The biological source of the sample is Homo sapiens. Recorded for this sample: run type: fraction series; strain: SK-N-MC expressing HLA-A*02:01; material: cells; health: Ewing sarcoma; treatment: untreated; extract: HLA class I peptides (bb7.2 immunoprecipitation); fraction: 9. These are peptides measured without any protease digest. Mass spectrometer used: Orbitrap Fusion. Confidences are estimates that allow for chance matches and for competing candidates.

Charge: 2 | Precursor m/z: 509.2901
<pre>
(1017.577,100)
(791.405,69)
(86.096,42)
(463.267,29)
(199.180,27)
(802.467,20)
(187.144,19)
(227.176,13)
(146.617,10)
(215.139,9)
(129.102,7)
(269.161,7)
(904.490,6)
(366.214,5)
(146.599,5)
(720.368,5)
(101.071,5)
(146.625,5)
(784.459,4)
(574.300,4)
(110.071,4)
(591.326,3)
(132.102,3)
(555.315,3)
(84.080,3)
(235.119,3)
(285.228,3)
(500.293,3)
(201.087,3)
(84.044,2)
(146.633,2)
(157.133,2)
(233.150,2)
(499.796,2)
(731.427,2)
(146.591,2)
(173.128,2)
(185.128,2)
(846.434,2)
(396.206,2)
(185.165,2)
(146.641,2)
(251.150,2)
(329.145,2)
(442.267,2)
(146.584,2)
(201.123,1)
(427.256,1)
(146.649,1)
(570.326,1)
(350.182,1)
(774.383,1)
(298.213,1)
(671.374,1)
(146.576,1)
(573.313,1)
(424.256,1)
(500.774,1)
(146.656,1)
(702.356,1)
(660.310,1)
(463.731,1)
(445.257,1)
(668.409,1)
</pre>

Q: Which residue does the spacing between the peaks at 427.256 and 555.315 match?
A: The spacing of 128.059 matches glutamine (Q), whose residue mass is 128.059.

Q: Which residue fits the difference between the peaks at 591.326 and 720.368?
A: They sit 129.042 apart, and that matches glutamate (E) (residue mass 129.043).

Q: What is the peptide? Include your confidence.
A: LIAEQPPHL
Confidence: 99%

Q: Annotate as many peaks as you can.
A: 84.044 = immonium E-H2O, 86.096 = immonium L/I, 101.071 = immonium Q, 110.071 = immonium H, 132.102 = y1, 157.133 = int. IA-CO, 185.128 = int. IA, 199.180 = a2, 201.087 = int. AE, 227.176 = b2, 235.119 = int. PH, 251.150 = y2-H2O, 269.161 = y2, 298.213 = b3, 329.145 = int. AEQ, 366.214 = y3, 396.206 = y7^2, 427.256 = b4, 445.257 = y4-H2O, 463.267 = y4, 500.774 = precursor-NH3^2, 555.315 = b5, 574.300 = y5-NH3, 591.326 = y5, 702.356 = y6-H2O, 720.368 = y6, 774.383 = y7-NH3, 791.405 = y7, 904.490 = y8, 1017.577 = precursor

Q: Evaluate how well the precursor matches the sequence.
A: The calculated m/z comes out at 509.2900, for an error of +0.2 ppm.

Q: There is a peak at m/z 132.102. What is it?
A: What appears at m/z 132.102 is y1, namely the last residue (L), charge 1+.

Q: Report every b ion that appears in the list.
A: b2, b3, b4 and b5.

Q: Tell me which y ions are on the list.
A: y1, y2, y3, y4, y5, y6, y7 and y8.